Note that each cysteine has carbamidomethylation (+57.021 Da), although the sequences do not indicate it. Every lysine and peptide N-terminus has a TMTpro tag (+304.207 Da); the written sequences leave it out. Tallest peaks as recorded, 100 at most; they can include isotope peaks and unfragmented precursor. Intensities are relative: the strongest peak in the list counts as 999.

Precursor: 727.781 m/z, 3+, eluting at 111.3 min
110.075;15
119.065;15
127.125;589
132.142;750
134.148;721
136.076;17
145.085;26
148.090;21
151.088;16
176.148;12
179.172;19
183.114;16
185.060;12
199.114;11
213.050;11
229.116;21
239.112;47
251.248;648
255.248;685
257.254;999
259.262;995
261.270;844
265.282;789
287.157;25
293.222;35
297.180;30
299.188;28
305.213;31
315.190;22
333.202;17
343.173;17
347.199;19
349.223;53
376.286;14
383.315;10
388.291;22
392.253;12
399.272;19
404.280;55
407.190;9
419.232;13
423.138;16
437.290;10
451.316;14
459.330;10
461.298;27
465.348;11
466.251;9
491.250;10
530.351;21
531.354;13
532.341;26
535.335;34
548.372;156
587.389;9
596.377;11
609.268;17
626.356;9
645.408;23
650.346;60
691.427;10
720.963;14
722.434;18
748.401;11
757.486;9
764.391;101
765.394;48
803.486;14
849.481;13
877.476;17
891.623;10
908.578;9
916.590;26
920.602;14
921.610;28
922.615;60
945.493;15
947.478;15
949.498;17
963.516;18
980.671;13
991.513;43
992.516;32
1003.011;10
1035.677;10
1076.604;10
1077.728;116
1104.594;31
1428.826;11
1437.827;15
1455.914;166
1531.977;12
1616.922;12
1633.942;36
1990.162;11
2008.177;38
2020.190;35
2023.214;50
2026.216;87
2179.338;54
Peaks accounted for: 451.32 (y1 +K), 548.37 (y2 +P), 980.67 (y3 +K), 1077.73 (y4 +P), 1531.98 (y8), 404.28 (b1 +V), 650.35 (b3 +MD), 764.39 (b4 +N), 877.48 (b5 +L), 991.51 (b6 +N), 1104.59 (b7 +L), 1633.94 (b9 +PK), 587.39 (y5-NH3++), 1616.92 (b9-NH3), 376.29 (a1), 849.48 (a5), 963.52 (a6), 1076.60 (a7), 305.21 (tag ion), 127.13 (reporter), 132.14 (reporter), 134.15 (reporter), 765.39 (b4 M+1), 992.52 (b6 M+1)
Rank 1: VMDNLNLPKPK (90%)
Modified residues: only the fixed ones; Molecular formula: C80[13C]21H172N18[15N]6O25S; Calculated monoisotopic mass: 2180.3173 Da; Share of listed intensity explained: 31%; Bond coverage: 9 of 10; Order taken from the database: M2-D3

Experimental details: The sample was sourced from Cricetulus griseus. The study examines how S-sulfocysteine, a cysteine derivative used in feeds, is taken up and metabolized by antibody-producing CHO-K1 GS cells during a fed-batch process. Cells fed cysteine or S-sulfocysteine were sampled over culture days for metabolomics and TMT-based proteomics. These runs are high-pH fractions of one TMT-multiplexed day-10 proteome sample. Protease: trypsin. Data were collected on timsTOF Pro.